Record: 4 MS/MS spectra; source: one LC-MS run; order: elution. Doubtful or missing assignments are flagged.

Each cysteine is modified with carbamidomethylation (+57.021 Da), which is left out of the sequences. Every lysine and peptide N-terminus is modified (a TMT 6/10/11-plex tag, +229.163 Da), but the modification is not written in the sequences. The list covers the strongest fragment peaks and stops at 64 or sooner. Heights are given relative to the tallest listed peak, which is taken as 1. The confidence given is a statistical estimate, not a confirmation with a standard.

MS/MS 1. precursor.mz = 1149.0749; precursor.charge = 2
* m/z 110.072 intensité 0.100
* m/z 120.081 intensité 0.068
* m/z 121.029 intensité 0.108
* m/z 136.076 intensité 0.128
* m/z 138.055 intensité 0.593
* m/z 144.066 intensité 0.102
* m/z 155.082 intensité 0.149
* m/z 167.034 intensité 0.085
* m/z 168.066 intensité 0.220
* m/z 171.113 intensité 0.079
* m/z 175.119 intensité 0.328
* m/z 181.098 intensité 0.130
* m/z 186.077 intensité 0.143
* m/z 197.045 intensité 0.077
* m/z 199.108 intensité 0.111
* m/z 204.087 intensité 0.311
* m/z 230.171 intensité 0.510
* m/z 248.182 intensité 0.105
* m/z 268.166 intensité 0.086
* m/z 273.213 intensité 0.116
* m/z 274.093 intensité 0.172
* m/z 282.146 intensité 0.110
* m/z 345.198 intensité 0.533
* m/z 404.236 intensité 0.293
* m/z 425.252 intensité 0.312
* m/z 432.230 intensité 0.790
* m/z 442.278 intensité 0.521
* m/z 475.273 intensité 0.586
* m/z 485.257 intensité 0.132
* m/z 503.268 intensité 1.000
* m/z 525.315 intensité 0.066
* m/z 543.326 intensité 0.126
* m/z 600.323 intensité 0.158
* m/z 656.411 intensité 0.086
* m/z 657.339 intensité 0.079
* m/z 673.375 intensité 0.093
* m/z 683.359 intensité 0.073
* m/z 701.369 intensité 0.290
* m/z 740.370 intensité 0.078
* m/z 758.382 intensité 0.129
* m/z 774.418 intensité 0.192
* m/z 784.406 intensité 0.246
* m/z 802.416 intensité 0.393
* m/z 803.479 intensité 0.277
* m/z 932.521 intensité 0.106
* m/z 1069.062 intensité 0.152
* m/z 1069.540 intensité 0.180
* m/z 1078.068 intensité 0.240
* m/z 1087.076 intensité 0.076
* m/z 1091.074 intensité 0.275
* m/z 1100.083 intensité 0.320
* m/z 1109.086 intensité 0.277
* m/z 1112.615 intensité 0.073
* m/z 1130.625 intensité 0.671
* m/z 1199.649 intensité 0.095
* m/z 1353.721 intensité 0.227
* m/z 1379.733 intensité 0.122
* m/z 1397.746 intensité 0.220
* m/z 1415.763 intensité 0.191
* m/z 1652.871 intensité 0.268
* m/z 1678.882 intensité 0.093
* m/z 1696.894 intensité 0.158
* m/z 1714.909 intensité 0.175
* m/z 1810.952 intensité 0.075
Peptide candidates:
1. DSAPTTPTS[Phospho]PTEFLTPGLR (confidence 0.95)
Formula: C95[13C]4H159N23[15N]O36P
Theoretical neutral mass: 2296.1191 Da
Error: +7.0 ppm
Share of listed intensity explained: 66%
Assignments:
* m/z 110.072 intensité 0.100 unknown
* m/z 120.081 intensité 0.068 F immonium
* m/z 121.029 intensité 0.108 unknown
* m/z 136.076 intensité 0.128 unknown
* m/z 138.055 intensité 0.593 unknown
* m/z 144.066 intensité 0.102 unknown
* m/z 155.082 intensité 0.149 internal PG
* m/z 167.034 intensité 0.085 unknown
* m/z 168.066 intensité 0.220 unknown
* m/z 171.113 intensité 0.079 internal GL
* m/z 175.119 intensité 0.328 y1+
* m/z 181.098 intensité 0.130 internal PT-H2O
* m/z 186.077 intensité 0.143 unknown
* m/z 197.045 intensité 0.077 unknown
* m/z 199.108 intensité 0.111 internal PT
* m/z 204.087 intensité 0.311 unknown
* m/z 230.171 intensité 0.510 whole tag
* m/z 248.182 intensité 0.105 unknown
* m/z 268.166 intensité 0.086 internal PGL
* m/z 273.213 intensité 0.116 unknown
* m/z 274.093 intensité 0.172 unknown
* m/z 282.146 intensité 0.110 unknown
* m/z 345.198 intensité 0.533 b1+
* m/z 404.236 intensité 0.293 a2+
* m/z 425.252 intensité 0.312 y4-NH3+
* m/z 432.230 intensité 0.790 b2+
* m/z 442.278 intensité 0.521 y4+
* m/z 475.273 intensité 0.586 a3+
* m/z 485.257 intensité 0.132 b3-H2O+
* m/z 503.268 intensité 1.000 b3+
* m/z 525.315 intensité 0.066 y5-H2O+
* m/z 543.326 intensité 0.126 y5+
* m/z 600.323 intensité 0.158 b4+
* m/z 656.411 intensité 0.086 y6+
* m/z 657.339 intensité 0.079 unknown
* m/z 673.375 intensité 0.093 a5+
* m/z 683.359 intensité 0.073 b5-H2O+
* m/z 701.369 intensité 0.290 b5+
* m/z 740.370 intensité 0.078 unknown
* m/z 758.382 intensité 0.129 unknown
* m/z 774.418 intensité 0.192 a6+
* m/z 784.406 intensité 0.246 b6-H2O+
* m/z 802.416 intensité 0.393 b6+
* m/z 803.479 intensité 0.277 y7+
* m/z 932.521 intensité 0.106 y8+
* m/z 1069.062 intensité 0.152 unknown
* m/z 1069.540 intensité 0.180 b9-H3PO4+
* m/z 1078.068 intensité 0.240 unknown
* m/z 1087.076 intensité 0.076 unknown
* m/z 1091.074 intensité 0.275 unknown
* m/z 1100.083 intensité 0.320 parent-H3PO4++
* m/z 1109.086 intensité 0.277 unknown
* m/z 1112.615 intensité 0.073 y10-H2O+
* m/z 1130.625 intensité 0.671 y10+
* m/z 1199.649 intensité 0.095 y11-H3PO4+
* m/z 1353.721 intensité 0.227 unknown
* m/z 1379.733 intensité 0.122 unknown
* m/z 1397.746 intensité 0.220 y13-H3PO4+
* m/z 1415.763 intensité 0.191 unknown
* m/z 1652.871 intensité 0.268 unknown
* m/z 1678.882 intensité 0.093 unknown
* m/z 1696.894 intensité 0.158 y16-H3PO4+
* m/z 1714.909 intensité 0.175 unknown
* m/z 1810.952 intensité 0.075 unknown

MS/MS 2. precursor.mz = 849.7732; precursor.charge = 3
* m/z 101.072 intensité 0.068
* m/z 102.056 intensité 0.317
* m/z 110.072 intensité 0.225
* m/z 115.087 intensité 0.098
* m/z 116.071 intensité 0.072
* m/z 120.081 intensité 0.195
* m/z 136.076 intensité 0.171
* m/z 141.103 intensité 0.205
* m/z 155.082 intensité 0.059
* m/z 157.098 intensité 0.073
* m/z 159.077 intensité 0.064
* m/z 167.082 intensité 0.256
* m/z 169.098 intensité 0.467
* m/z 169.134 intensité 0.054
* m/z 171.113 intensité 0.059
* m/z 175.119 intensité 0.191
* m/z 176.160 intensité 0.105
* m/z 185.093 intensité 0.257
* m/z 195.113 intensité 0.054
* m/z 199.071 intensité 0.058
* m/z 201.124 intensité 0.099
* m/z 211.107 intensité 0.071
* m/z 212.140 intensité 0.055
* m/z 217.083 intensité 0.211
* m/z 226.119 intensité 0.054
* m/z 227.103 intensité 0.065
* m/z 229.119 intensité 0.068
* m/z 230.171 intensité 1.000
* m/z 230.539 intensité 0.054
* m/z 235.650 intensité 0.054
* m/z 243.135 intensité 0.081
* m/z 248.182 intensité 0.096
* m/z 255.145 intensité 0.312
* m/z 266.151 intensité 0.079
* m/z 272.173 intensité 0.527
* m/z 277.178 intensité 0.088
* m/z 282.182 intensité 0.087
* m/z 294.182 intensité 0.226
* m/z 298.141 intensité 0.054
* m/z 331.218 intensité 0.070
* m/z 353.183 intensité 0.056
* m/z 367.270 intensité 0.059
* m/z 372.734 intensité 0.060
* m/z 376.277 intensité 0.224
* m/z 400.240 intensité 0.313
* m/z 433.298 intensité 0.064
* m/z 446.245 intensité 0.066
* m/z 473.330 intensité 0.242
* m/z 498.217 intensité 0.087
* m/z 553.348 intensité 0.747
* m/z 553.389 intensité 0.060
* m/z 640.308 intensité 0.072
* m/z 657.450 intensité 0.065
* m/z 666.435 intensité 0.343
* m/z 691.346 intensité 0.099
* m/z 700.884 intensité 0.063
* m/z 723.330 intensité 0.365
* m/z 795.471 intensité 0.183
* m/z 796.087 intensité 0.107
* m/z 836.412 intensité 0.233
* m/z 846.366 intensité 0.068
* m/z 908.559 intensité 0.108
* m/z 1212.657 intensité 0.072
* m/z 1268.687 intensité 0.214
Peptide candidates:
1. TS[Phospho]PQLSENLGTSDLELPAIPR (confidence 0.98)
Formula: C104[13C]4H181N27[15N]O40P
Theoretical neutral mass: 2546.2832 Da
Error: +5.7 ppm
Share of listed intensity explained: 51%
Assignments:
* m/z 101.072 intensité 0.068 Q immonium
* m/z 102.056 intensité 0.317 E immonium
* m/z 110.072 intensité 0.225 unknown
* m/z 115.087 intensité 0.098 unknown
* m/z 116.071 intensité 0.072 unknown
* m/z 120.081 intensité 0.195 unknown
* m/z 136.076 intensité 0.171 unknown
* m/z 141.103 intensité 0.205 unknown
* m/z 155.082 intensité 0.059 unknown
* m/z 157.098 intensité 0.073 unknown
* m/z 159.077 intensité 0.064 unknown
* m/z 167.082 intensité 0.256 unknown
* m/z 169.098 intensité 0.467 unknown
* m/z 169.134 intensité 0.054 unknown
* m/z 171.113 intensité 0.059 unknown
* m/z 175.119 intensité 0.191 y1+
* m/z 176.160 intensité 0.105 unknown
* m/z 185.093 intensité 0.257 unknown
* m/z 195.113 intensité 0.054 unknown
* m/z 199.071 intensité 0.058 unknown
* m/z 201.124 intensité 0.099 unknown
* m/z 211.107 intensité 0.071 unknown
* m/z 212.140 intensité 0.055 unknown
* m/z 217.083 intensité 0.211 unknown
* m/z 226.119 intensité 0.054 unknown
* m/z 227.103 intensité 0.065 unknown
* m/z 229.119 intensité 0.068 unknown
* m/z 230.171 intensité 1.000 whole tag
* m/z 230.539 intensité 0.054 unknown
* m/z 235.650 intensité 0.054 unknown
* m/z 243.135 intensité 0.081 unknown
* m/z 248.182 intensité 0.096 unknown
* m/z 255.145 intensité 0.312 y2-NH3+
* m/z 266.151 intensité 0.079 unknown
* m/z 272.173 intensité 0.527 y2+
* m/z 277.178 intensité 0.088 y5++
* m/z 282.182 intensité 0.087 internal LPA
* m/z 294.182 intensité 0.226 unknown
* m/z 298.141 intensité 0.054 unknown
* m/z 331.218 intensité 0.070 b1+
* m/z 353.183 intensité 0.056 unknown
* m/z 367.270 intensité 0.059 unknown
* m/z 372.734 intensité 0.060 unknown
* m/z 376.277 intensité 0.224 unknown
* m/z 400.240 intensité 0.313 b2-H3PO4+
* m/z 433.298 intensité 0.064 unknown
* m/z 446.245 intensité 0.066 unknown
* m/z 473.330 intensité 0.242 unknown
* m/z 498.217 intensité 0.087 b2+
* m/z 553.348 intensité 0.747 y5+
* m/z 553.389 intensité 0.060 unknown
* m/z 640.308 intensité 0.072 unknown
* m/z 657.450 intensité 0.065 unknown
* m/z 666.435 intensité 0.343 y6+
* m/z 691.346 intensité 0.099 unknown
* m/z 700.884 intensité 0.063 unknown
* m/z 723.330 intensité 0.365 b4+
* m/z 795.471 intensité 0.183 y7+
* m/z 796.087 intensité 0.107 unknown
* m/z 836.412 intensité 0.233 b5+
* m/z 846.366 intensité 0.068 unknown
* m/z 908.559 intensité 0.108 y8+
* m/z 1212.657 intensité 0.072 unknown
* m/z 1268.687 intensité 0.214 y12+

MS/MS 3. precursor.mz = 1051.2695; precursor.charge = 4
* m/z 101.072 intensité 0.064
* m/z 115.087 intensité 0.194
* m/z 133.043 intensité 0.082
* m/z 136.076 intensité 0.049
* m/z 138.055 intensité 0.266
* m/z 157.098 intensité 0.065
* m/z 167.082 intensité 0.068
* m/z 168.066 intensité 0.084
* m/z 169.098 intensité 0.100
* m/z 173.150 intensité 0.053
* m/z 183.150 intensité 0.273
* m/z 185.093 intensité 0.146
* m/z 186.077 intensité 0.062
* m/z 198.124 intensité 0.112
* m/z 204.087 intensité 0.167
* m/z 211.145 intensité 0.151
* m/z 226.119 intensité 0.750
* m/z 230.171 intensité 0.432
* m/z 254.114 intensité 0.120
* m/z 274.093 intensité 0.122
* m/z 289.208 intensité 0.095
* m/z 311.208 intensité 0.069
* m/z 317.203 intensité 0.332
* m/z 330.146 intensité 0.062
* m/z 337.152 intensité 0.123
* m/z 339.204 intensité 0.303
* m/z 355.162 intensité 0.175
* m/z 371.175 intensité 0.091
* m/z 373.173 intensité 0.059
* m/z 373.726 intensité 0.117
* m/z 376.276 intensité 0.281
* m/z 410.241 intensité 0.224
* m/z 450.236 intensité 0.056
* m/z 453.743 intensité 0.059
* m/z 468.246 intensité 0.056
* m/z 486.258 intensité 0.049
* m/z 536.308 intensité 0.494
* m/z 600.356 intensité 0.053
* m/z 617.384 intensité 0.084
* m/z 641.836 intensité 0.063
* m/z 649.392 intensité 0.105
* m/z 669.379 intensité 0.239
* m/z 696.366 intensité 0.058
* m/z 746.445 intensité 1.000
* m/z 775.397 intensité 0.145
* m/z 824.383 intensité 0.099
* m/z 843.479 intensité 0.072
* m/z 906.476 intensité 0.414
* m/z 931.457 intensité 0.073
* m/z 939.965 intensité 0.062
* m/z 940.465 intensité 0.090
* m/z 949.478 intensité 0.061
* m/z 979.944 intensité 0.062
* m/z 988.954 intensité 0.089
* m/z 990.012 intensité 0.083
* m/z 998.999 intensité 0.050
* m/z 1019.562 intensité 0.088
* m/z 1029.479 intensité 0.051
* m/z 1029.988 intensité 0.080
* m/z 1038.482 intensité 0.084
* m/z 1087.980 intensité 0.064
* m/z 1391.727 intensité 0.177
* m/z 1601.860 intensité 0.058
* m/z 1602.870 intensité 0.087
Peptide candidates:
1. SPSVS[Phospho]PDRGSTPTS[Phospho]PYSVPQIAPLPSSTLCPICK (confidence 0.55)
2. SPSVSPDRGST[Phospho]PTS[Phospho]PYSVPQIAPLPSSTLCPICK (confidence 0.10)
3. SPSVS[Phospho]PDRGSTPT[Phospho]SPYSVPQIAPLPSSTLCPICK (confidence 0.10)
4. SPSVS[Phospho]PDRGST[Phospho]PTSPYSVPQIAPLPSSTLCPICK (confidence 0.05)
Localization is not certain.
Assignments for the first candidate:
* m/z 101.072 intensité 0.064 Q immonium
* m/z 115.087 intensité 0.194 unknown
* m/z 133.043 intensité 0.082 C(cam) immonium
* m/z 136.076 intensité 0.049 Y immonium
* m/z 138.055 intensité 0.266 unknown
* m/z 157.098 intensité 0.065 internal PS-CO
* m/z 167.082 intensité 0.068 internal PS-H2O
* m/z 168.066 intensité 0.084 unknown
* m/z 169.098 intensité 0.100 internal AP
* m/z 173.150 intensité 0.053 unknown
* m/z 183.150 intensité 0.273 internal PL-CO
* m/z 185.093 intensité 0.146 internal PS
* m/z 186.077 intensité 0.062 unknown
* m/z 198.124 intensité 0.112 internal PQ-CO
* m/z 204.087 intensité 0.167 unknown
* m/z 211.145 intensité 0.151 internal PL
* m/z 226.119 intensité 0.750 internal PQ
* m/z 230.171 intensité 0.432 whole tag
* m/z 254.114 intensité 0.120 unknown
* m/z 274.093 intensité 0.122 unknown
* m/z 289.208 intensité 0.095 a1+
* m/z 311.208 intensité 0.069 unknown
* m/z 317.203 intensité 0.332 b1+
* m/z 330.146 intensité 0.062 unknown
* m/z 337.152 intensité 0.123 unknown
* m/z 339.204 intensité 0.303 internal PQI
* m/z 355.162 intensité 0.175 unknown
* m/z 371.175 intensité 0.091 internal LCP
* m/z 373.173 intensité 0.059 internal PSST
* m/z 373.726 intensité 0.117 y4++
* m/z 376.276 intensité 0.281 y1+
* m/z 410.241 intensité 0.224 internal PQIA
* m/z 450.236 intensité 0.056 unknown
* m/z 453.743 intensité 0.059 y5++
* m/z 468.246 intensité 0.056 unknown
* m/z 486.258 intensité 0.049 internal PSSTL
* m/z 536.308 intensité 0.494 y2+
* m/z 600.356 intensité 0.053 b4+
* m/z 617.384 intensité 0.084 unknown
* m/z 641.836 intensité 0.063 b11-H3PO4++
* m/z 649.392 intensité 0.105 y3+
* m/z 669.379 intensité 0.239 b5-H3PO4+
* m/z 696.366 intensité 0.058 y10++
* m/z 746.445 intensité 1.000 y4+
* m/z 775.397 intensité 0.145 unknown
* m/z 824.383 intensité 0.099 b14-H3PO4++
* m/z 843.479 intensité 0.072 unknown
* m/z 906.476 intensité 0.414 y5+
* m/z 931.457 intensité 0.073 unknown
* m/z 939.965 intensité 0.062 unknown
* m/z 940.465 intensité 0.090 unknown
* m/z 949.478 intensité 0.061 unknown
* m/z 979.944 intensité 0.062 unknown
* m/z 988.954 intensité 0.089 unknown
* m/z 990.012 intensité 0.083 unknown
* m/z 998.999 intensité 0.050 unknown
* m/z 1019.562 intensité 0.088 y6+
* m/z 1029.479 intensité 0.051 unknown
* m/z 1029.988 intensité 0.080 unknown
* m/z 1038.482 intensité 0.084 unknown
* m/z 1087.980 intensité 0.064 unknown
* m/z 1391.727 intensité 0.177 y10+
* m/z 1601.860 intensité 0.058 y12+
* m/z 1602.870 intensité 0.087 y12+ isotope

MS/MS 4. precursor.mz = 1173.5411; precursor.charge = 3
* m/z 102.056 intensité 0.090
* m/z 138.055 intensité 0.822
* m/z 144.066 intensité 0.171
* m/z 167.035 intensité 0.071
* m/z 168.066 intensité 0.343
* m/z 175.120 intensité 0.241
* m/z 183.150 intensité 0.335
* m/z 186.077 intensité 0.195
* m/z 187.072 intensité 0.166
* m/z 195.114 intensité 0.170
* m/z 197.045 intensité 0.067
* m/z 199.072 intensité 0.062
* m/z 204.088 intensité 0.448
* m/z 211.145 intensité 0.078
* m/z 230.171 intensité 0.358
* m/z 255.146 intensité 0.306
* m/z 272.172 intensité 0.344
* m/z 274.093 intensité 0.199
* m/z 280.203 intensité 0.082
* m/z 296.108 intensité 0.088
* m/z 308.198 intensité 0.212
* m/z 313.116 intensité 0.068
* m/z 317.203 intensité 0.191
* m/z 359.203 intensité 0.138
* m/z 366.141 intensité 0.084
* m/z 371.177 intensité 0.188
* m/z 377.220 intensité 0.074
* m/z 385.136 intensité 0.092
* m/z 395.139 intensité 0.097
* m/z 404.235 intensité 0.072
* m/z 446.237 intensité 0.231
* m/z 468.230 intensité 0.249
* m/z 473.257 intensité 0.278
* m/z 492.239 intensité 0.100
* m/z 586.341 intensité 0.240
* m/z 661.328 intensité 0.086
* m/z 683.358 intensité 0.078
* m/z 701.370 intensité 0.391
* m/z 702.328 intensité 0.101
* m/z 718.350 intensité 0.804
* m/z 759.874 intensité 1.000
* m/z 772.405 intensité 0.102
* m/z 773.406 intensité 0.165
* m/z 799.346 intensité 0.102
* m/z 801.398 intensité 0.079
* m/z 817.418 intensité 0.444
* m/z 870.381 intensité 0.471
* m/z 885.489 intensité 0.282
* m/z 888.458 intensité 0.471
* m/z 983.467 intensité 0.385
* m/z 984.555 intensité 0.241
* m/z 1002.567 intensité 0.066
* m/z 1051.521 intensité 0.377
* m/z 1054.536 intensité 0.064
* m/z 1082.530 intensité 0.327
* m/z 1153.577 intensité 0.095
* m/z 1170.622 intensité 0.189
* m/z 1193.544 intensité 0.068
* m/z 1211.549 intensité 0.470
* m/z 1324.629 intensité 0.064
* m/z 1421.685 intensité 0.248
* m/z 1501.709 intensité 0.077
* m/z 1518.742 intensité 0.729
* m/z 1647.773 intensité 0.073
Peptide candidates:
1. SSS[Phospho]LDALVADSEGEGGSEPPICYAVGSQSSPR (confidence 0.95)
Formula: C140[13C]4H230N38[15N]O59PS
Theoretical neutral mass: 3517.5759 Da
Error: +7.3 ppm
Share of listed intensity explained: 78%
Assignments:
* m/z 102.056 intensité 0.090 E immonium
* m/z 138.055 intensité 0.822 unknown
* m/z 144.066 intensité 0.171 unknown
* m/z 167.035 intensité 0.071 unknown
* m/z 168.066 intensité 0.343 unknown
* m/z 175.120 intensité 0.241 y1+
* m/z 183.150 intensité 0.335 internal PI-CO
* m/z 186.077 intensité 0.195 unknown
* m/z 187.072 intensité 0.166 internal DA
* m/z 195.114 intensité 0.170 internal PP
* m/z 197.045 intensité 0.067 unknown
* m/z 199.072 intensité 0.062 unknown
* m/z 204.088 intensité 0.448 unknown
* m/z 211.145 intensité 0.078 internal PI
* m/z 230.171 intensité 0.358 whole tag
* m/z 255.146 intensité 0.306 y2-NH3+
* m/z 272.172 intensité 0.344 y2+
* m/z 274.093 intensité 0.199 unknown
* m/z 280.203 intensité 0.082 unknown
* m/z 296.108 intensité 0.088 unknown
* m/z 308.198 intensité 0.212 internal PPI
* m/z 313.116 intensité 0.068 unknown
* m/z 317.203 intensité 0.191 b1+
* m/z 359.203 intensité 0.138 y3+
* m/z 366.141 intensité 0.084 unknown
* m/z 371.177 intensité 0.188 internal PIC
* m/z 377.220 intensité 0.074 unknown
* m/z 385.136 intensité 0.092 unknown
* m/z 395.139 intensité 0.097 internal CYA
* m/z 404.235 intensité 0.072 b2+
* m/z 446.237 intensité 0.231 y4+
* m/z 468.230 intensité 0.249 internal PPIC
* m/z 473.257 intensité 0.278 b3-H3PO4+
* m/z 492.239 intensité 0.100 unknown
* m/z 586.341 intensité 0.240 b4-H3PO4+
* m/z 661.328 intensité 0.086 y6+
* m/z 683.358 intensité 0.078 unknown
* m/z 701.370 intensité 0.391 b5-H3PO4+
* m/z 702.328 intensité 0.101 internal PPICYA
* m/z 718.350 intensité 0.804 y7+
* m/z 759.874 intensité 1.000 y14++
* m/z 772.405 intensité 0.102 b6-H3PO4+
* m/z 773.406 intensité 0.165 unknown
* m/z 799.346 intensité 0.102 b5+
* m/z 801.398 intensité 0.079 unknown
* m/z 817.418 intensité 0.444 y8+
* m/z 870.381 intensité 0.471 b6+
* m/z 885.489 intensité 0.282 b7-H3PO4+
* m/z 888.458 intensité 0.471 y9+
* m/z 983.467 intensité 0.385 b7+
* m/z 984.555 intensité 0.241 b8-H3PO4+
* m/z 1002.567 intensité 0.066 unknown
* m/z 1051.521 intensité 0.377 y10+
* m/z 1054.536 intensité 0.064 a8+
* m/z 1082.530 intensité 0.327 b8+
* m/z 1153.577 intensité 0.095 b9+
* m/z 1170.622 intensité 0.189 b10-H3PO4+
* m/z 1193.544 intensité 0.068 y11-H2O+
* m/z 1211.549 intensité 0.470 y11+
* m/z 1324.629 intensité 0.064 y12+
* m/z 1421.685 intensité 0.248 y13+
* m/z 1501.709 intensité 0.077 y14-NH3+
* m/z 1518.742 intensité 0.729 y14+
* m/z 1647.773 intensité 0.073 y15+

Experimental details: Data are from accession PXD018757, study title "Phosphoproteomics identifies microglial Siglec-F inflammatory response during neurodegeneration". The sample was prepared from Mus musculus. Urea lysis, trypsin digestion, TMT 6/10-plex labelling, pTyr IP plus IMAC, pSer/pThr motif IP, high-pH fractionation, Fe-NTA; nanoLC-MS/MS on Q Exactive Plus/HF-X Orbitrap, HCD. The enzyme used for digestion was trypsin. Fragmentation: HCD.